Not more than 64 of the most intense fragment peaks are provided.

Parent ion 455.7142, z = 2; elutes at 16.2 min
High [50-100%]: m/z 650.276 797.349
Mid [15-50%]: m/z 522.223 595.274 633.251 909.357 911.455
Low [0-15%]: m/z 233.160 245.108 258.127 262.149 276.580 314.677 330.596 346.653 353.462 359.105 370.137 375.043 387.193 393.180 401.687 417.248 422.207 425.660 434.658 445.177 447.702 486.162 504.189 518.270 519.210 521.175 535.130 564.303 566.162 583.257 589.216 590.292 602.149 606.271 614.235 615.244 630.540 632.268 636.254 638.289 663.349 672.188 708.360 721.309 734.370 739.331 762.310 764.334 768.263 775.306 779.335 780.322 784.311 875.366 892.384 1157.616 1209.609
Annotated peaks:
393.180  y3
518.270  b4
522.223  y4
632.268  b5-NH3
633.251  y5-NH3
650.276  y5
764.334  b6
779.335  y6-H2O
780.322  y6-NH3
797.349  y6
Call: LFQEMDK
Assignment confidence: 99%
Lower-ranked matches: none
Formula: C40H63N9O13S
Calculated monoisotopic mass: 909.4266 Da
Error: -14.0 ppm
Bonds covered: 5 of 6
From protein: Uncharacterized protein (PDIGIT_LOCUS6468, A0A9W4UCD8)
Protein's organism: Periconia digitata
Observed mass: 909.414 Da

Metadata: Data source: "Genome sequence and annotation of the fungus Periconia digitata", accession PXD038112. The sample under study is from Periconia digitata. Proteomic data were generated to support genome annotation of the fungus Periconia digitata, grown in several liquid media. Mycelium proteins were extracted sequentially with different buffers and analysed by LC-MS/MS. Protein cleavage by trypsin. The peptides were measured on timsTOF Pro.